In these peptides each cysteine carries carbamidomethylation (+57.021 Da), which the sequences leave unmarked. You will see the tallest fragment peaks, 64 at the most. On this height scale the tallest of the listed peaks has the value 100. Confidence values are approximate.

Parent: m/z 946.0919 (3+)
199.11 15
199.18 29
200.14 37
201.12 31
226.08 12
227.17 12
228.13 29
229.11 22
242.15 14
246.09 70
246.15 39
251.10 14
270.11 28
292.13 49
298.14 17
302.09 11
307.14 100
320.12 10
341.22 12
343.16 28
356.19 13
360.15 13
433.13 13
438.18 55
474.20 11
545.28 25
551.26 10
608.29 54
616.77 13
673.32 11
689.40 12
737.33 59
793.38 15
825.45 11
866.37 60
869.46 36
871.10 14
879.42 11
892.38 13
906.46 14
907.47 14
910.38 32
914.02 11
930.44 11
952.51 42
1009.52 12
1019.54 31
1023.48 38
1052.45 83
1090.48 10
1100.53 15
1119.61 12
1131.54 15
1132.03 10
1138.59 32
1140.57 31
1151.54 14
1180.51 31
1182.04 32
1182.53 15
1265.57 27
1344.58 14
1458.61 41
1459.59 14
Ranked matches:
- FGDGEYQLLQNIDYQWEEGLMCK: 0.99
Chemical formula: C126H182N30O41S2; Mass error: +0.7 ppm; Explained intensity: 55%; Backbone bonds with an ion: 14 of 22; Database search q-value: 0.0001; Protein: Uncharacterized protein (TRIADDRAFT_62559, B3SE59); Measured neutral mass: 2835.254 Da; Residues the ladder does not order: F1-D3, G4-L8, D13-Y14, C22-K23
Peaks accounted for:
y2+	307.14
y3+	438.18
y4+	551.26
y5+	608.29
y6+	737.33
y7+	866.37
y8+	1052.45
y9+	1180.51
y11+	1458.61
b3+	320.12
b8+	910.38
b9+	1023.48
b10+	1151.54
b11+	1265.57
b8-H2O+	892.38
a3+	292.13
internal LL-CO	199.18
internal NI-CO	200.14
internal ID-CO	201.12
internal LL	227.17
internal NI	228.13
internal ID	229.11
internal QL	242.15
internal DGE	302.09
internal NID	343.16
internal LQN	356.19

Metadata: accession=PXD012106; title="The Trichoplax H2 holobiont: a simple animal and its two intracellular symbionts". Taxonomy: Trichoplax sp. H2. Conditions of this sample: material: whole animals. Digested with trypsin. The peptide ions were fragmented by HCD; the mass spectrometer was Q Exactive.